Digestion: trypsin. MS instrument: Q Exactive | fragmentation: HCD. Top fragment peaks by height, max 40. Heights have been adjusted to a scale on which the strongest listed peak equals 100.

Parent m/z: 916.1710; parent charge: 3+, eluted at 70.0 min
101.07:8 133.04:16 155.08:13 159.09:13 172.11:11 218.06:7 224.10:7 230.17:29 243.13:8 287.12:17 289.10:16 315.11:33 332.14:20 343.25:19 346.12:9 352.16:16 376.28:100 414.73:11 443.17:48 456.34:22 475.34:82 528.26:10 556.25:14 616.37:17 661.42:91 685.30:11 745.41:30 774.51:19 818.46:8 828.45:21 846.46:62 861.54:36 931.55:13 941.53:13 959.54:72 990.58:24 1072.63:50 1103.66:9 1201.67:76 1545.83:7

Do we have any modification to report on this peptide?
Yes, report a TMT 6/10/11-plex tag on the N-terminus, carbamidomethylation on C3, carbamidomethylation on C11 and a TMT 6/10/11-plex tag on K19.

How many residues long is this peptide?
A total of 19 residues.

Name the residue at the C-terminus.
Lysine (K)

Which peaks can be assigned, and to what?
376.28 = y1 +K(tmt); 475.34 = y2 +V; 661.42 = y3 +W; 774.51 = y4 +L; 861.54 = y5 +S; 990.58 = y6 +E; 1103.66 = y7 +L; 1545.83 = y11; 343.25 = b1 +(tmt)-L; 456.34 = b2 +L; 616.37 = b3 +C(cam); 745.41 = b4 +E; 846.46 = b5 +T; 959.54 = b6 +L; 1072.63 = b7 +L; 1201.67 = b8 +E; 828.45 = b5-H2O; 941.53 = b6-H2O; 818.46 = a5; 931.55 = a6; 155.08 = internal PG; 218.06 = internal GC(cam); 243.13 = internal LE; 289.10 = internal C(cam)Q; 315.11 = internal PGC(cam); 346.12 = internal GC(cam)Q; 443.17 = internal PGC(cam)Q; 556.25 = internal PGC(cam)QL; 685.30 = internal PGC(cam)QLE; 101.07 = imm. Q; 133.04 = imm. C(cam); 159.09 = imm. W; 230.17 = intact tag

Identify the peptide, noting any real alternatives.
(tmt)-LLC(cam)ETLLEPGC(cam)QLESLWVK(tmt)
Estimated probability: 0.99
Alternatives: none close